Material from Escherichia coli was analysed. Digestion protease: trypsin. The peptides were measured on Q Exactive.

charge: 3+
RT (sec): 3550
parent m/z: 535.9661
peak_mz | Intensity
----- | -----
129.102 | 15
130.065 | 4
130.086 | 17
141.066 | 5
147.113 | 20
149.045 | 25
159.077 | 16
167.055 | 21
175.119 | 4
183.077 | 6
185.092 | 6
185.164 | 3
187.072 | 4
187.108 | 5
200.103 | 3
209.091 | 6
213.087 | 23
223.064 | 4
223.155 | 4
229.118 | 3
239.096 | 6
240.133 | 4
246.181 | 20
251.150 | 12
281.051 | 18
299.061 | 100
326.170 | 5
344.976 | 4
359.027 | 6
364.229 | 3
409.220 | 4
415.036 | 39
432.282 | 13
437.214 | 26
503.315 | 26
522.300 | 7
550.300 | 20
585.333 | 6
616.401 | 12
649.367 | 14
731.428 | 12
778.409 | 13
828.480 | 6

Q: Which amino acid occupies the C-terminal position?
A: K = lysine.

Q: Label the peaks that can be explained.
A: y1 at 147.113; y2 at 246.181; y4 at 432.282; y5 at 503.315; y6 at 616.401; y7 at 731.428; y8 at 828.480; b2 at 187.072; b4 at 437.214; b5 at 550.300; b6 at 649.367; b7 at 778.409; y1-H2O at 129.102; y1-NH3 at 130.086; a2 at 159.077; a4 at 409.220; a5 at 522.300; VEP internal at 326.170

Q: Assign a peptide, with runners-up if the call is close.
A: GEIHIVEPDLASVVK
Chance of being right: 99%

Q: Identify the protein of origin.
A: UDP-N-acetyl-D-mannosamine dehydrogenase (wecC, P67066), residues 45 to 59.